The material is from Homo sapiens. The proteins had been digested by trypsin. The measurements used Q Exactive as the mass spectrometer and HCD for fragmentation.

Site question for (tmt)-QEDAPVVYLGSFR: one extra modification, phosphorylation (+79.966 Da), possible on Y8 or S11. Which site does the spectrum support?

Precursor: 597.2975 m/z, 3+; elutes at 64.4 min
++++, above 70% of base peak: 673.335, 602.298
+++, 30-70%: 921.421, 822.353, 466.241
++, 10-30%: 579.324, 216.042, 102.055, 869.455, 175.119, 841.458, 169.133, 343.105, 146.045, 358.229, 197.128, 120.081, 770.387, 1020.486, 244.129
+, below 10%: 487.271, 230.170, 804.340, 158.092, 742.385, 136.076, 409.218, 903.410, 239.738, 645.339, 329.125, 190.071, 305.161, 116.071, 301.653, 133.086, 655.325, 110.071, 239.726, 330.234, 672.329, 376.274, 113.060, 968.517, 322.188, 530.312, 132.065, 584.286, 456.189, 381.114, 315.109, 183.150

Localization to Y8 is in line with y3 at 409.218, y4 at 466.241 and y5 at 579.324; localization to S11 is not. Result: site Y8, (tmt)-QEDAPVVY(ph)LGSFR.

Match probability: 99%
Peaks accounted for: 102.055 = immonium E; 120.081 = immonium F; 136.076 = immonium Y; 158.092 = y1-NH3; 169.133 = internal PV-CO; 175.119 = y1; 197.128 = internal PV; 216.042 = immonium Y(ph); 230.170 = cleaved tag; 305.161 = y2-NH3; 315.109 = internal VY(ph)-CO; 322.188 = y2; 330.234 = a1; 343.105 = internal VY(ph); 358.229 = b1; 409.218 = y3; 456.189 = internal VY(ph)L; 466.241 = y4; 487.271 = b2; 579.324 = y5; 584.286 = b3-H2O; 602.298 = b3; 645.339 = a4; 655.325 = b4-H2O; 673.335 = b4; 770.387 = b5; 804.340 = y6-H2O; 822.353 = y6; 841.458 = a6; 869.455 = b6; 903.410 = y7-H2O; 921.421 = y7; 968.517 = b7; 1020.486 = y8